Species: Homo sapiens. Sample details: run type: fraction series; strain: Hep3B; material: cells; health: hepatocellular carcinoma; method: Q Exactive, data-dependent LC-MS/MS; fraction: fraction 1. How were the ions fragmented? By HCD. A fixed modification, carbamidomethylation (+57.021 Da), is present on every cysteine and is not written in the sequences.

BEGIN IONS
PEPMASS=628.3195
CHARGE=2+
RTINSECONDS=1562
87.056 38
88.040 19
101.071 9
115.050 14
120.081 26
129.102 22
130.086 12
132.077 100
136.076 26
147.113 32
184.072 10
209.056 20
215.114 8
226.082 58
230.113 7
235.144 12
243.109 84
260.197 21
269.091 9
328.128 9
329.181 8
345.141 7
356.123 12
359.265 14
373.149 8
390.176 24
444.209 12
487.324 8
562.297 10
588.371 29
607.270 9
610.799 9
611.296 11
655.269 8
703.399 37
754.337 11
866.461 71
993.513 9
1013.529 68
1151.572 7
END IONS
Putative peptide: NQFYDTQVIK
Assignment confidence: very strong
Also possible: -
PTMs: none | Theoretical neutral mass: 1254.6245 Da | Mass error: -0.0 ppm | Share of listed intensity explained: 72% | Taxon: Homo sapiens | Precursor neutral mass: 1254.624 Da | Order not fixed by the main ion series: N1-Q2
Annotated peaks: 243.109 [b2] | 866.461 [y7] | 1013.529 [y8] | 226.082 [b2-NH3] | 87.056 [a1] | 703.399 [y6] | 147.113 [y1] | 588.371 [y5] | 136.076 [imm(Y)] | 120.081 [imm(F)] | 390.176 [b3] | 129.102 [y1-H2O] | 260.197 [y2] | 88.040 [imm(D)] | 359.265 [y3] | 130.086 [y1-NH3] | 444.209 [internal DTQV] | 562.297 [y9-H2O^2] | 101.071 [imm(Q)] | 373.149 [b3-NH3] | 487.324 [y4] | 215.114 [a2] | 329.181 [internal TQV] | 345.141 [internal DTQ] | 230.113 [internal TQ]